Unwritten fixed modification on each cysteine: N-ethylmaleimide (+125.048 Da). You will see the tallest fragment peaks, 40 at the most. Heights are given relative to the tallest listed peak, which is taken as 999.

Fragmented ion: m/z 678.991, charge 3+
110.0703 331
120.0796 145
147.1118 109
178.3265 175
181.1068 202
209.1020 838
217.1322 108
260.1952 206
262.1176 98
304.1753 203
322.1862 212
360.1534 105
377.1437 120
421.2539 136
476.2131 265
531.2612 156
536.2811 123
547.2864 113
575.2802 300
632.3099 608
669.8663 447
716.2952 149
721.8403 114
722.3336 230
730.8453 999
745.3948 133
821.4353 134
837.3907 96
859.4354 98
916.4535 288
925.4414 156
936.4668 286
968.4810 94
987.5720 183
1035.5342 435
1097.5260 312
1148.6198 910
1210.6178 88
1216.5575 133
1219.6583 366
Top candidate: VDFNVPFDGQGNITNNQR
Probability correct: 99%
Chemical formula: C87H131N27O30; Bonds covered: 9 of 17; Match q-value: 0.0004; Residues whose order the peaks leave open: V1-F3, P6-F7, D8-Q10, N15-R18
Identified fragments: immonium F at 120.08; internal PFD at 360.15; internal DFN at 377.14; b4+ at 476.21; y4+ at 531.26; a5+ at 547.29; b5+ at 575.28; y5+ at 632.31; y13-H2O++ at 721.84; y13-NH3++ at 722.33; y13++ at 730.85; y6+ at 745.39; y15++ at 837.39; y7+ at 859.44; y8+ at 916.45; y11+ at 1216.56
Apparently also in the isolation window: HALVDMSTIELK [z=2] - y1+ at 147.11; b2+ at 209.10; y2+ at 260.20; b3+ at 322.19; b4+ at 421.25; b5+ at 536.28; y7+ at 821.44; y8+ at 936.47; b9+ at 968.48; y9+ at 1035.53; b10+ at 1097.53; y10+ at 1148.62; y11+ at 1219.66

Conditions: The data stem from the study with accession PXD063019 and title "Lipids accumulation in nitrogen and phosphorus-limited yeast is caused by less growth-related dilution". Species listed for the study: Yarrowia lipolytica and Rhodotorula toruloides. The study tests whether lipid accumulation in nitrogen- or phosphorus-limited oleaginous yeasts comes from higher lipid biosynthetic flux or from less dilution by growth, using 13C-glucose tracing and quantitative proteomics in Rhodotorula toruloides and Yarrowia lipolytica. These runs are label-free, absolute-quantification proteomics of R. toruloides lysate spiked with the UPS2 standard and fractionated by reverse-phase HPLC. Sample details: strain: IFO0880; material: cells; method: label-free data-dependent acquisition, Orbitrap Fusion Lumos. Protein cleavage by trypsin. Method used for fragmentation: HCD.